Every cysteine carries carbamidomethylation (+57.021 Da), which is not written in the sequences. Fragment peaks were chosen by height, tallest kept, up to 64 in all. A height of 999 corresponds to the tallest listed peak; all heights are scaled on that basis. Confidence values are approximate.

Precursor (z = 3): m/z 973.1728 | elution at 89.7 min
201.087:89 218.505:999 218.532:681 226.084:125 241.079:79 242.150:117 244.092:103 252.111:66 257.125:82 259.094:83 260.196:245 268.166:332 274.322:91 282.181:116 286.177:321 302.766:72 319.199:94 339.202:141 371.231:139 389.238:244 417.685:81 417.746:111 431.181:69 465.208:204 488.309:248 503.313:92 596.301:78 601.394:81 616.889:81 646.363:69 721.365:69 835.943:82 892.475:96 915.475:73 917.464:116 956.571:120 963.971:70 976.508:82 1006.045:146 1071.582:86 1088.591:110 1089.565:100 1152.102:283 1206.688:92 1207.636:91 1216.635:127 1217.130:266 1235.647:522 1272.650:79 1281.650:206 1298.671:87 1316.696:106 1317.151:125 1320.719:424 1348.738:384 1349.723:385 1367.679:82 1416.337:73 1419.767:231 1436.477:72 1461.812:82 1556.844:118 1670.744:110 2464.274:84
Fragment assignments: y2 = 260.196, y3 = 389.238, y4 = 488.309, y5 = 601.394, y8 = 956.571, y10 = 1206.688, y11 = 1320.719, y12 = 1419.767, y13 = 1556.844, y14^2 = 835.943, y15^2 = 892.475, y17^2 = 1006.045, y19^2 = 1152.102, y20^2 = 1216.635, b3 = 286.177, y3-H2O = 371.231, y20-H2O^2 = 1207.636, y21-NH3^2 = 1272.650, b3-H2O = 268.166, b4-H2O = 339.202, y20^2 iso1 = 1217.130
Leading candidate: ALTAEEYENILNHVNSYVQQLVELK [99%]
Calculated mass: 2916.4869 Da
Matched intensity: 37%
Observed mass: 2916.497 Da
Order not shown by the fragments: A1-T3, A4-E5, Y7-E8, N9-I10, S16-Y17, V18-Q20, L24-K25
Probably mixed in: ENAPAIIFIDEIDAIATK (2+, m/z 972.52): b2 = 244.092, y3 = 319.199, b6 = 596.301, y11 = 1235.647, y12 = 1348.738, y13 = 1461.812

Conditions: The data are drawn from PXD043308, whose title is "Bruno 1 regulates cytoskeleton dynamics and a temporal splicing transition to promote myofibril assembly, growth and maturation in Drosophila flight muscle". The sample was prepared from Drosophila melanogaster. The sample: material: flight muscle. Proteolysis was carried out with trypsin. The instrument in this experiment was Q Exactive HF; ions were fragmented by HCD.